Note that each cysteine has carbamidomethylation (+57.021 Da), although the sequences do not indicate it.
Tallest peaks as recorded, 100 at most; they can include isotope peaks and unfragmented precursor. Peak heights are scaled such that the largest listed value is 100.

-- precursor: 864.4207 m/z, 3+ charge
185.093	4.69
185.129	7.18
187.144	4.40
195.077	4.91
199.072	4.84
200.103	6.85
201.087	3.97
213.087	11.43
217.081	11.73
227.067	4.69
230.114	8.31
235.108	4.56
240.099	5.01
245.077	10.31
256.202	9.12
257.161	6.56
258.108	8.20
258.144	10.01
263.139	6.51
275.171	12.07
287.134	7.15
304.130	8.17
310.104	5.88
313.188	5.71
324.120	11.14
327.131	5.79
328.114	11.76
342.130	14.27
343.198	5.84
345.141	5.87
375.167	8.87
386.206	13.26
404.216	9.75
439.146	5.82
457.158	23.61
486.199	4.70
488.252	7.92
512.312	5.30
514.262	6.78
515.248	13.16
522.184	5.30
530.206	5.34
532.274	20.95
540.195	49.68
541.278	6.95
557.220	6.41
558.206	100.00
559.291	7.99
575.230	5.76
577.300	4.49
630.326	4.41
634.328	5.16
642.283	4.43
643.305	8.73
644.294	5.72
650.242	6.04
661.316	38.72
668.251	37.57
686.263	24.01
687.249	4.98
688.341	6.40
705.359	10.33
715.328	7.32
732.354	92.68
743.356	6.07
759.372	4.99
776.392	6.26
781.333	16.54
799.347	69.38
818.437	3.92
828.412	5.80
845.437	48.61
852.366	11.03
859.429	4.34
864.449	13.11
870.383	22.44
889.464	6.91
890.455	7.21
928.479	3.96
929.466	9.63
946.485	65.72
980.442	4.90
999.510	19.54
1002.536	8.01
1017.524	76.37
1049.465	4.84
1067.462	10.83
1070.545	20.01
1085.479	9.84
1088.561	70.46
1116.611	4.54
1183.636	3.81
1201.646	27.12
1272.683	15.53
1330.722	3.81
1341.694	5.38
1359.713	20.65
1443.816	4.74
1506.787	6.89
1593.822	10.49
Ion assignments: y2 +QK 275.171 | y3 +E 404.216 | y4 +Q 532.274 | y5 +E 661.316 | y6 +A 732.354 | y7 +L 845.437 | y8 +T 946.485 | y9 +A 1017.524 | y10 +A 1088.561 | y11 +L 1201.646 | y12 +A 1272.683 | y13 +S 1359.713 | y14 +F 1506.787 | y15 +S 1593.822 | b2 +[Gln->pyro-Glu]-QT 213.087 | b3 +E 342.130 | b4 +D 457.158 | b5 +T 558.206 | b6 +Q 686.263 | b7 +L 799.347 | b8 +A 870.383 | b10 +QS 1085.479 | y2-H2O 257.161 | y2-NH3 258.144 | y3-H2O 386.206 | y4-H2O 514.262 | y4-NH3 515.248 | y5-H2O 643.305 | y5-NH3 644.294 | y6-NH3 715.328 | y7-NH3 828.412 | y8-H2O 928.479 | y8-NH3 929.466 | y9-H2O 999.510 | y10-H2O 1070.545 | y11-H2O 1183.636 | y13-H2O 1341.694 | b2-H2O 195.077 | b3-H2O 324.120 | b4-H2O 439.146 | b5-H2O 540.195 | b6-H2O 668.251 | b7-H2O 781.333 | b9-H2O 980.442 | b10-H2O 1067.462 | a2 185.093 | a5 530.206 | internal LA 185.129 | internal DT-H2O 199.072 | internal AQ 200.103 | internal AE 201.087 | internal DT 217.081 | internal ED-H2O 227.067 | internal TQ 230.114 | internal SF 235.108 | internal EQ-H2O 240.099 | internal ED 245.077 | internal EQ 258.108 | internal AQS 287.134 | internal QLA 313.188 | internal DTQ-H2O 327.131 | internal TQL 343.198 | internal DTQ 345.141
First choice: [Gln->pyro-Glu]-QTEDTQLAQSFSALAATLAEQEQK
Assignment confidence: firm, 99%
Alternative assignments: none
Elemental formula: C110H175N29O43
Matched intensity: 83%
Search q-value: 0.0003
Precursor neutral mass: 2590.240 Da

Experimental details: Species: Streptomyces rimosus subsp. rimosus. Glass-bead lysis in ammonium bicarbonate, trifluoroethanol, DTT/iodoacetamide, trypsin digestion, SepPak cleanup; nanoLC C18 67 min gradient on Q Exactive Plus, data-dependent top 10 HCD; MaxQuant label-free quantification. Sample details: material: cells. Peptides were produced with trypsin as the protease. Processing: isotope clusters collapsed and converted to charge 1; other peaks left as measured.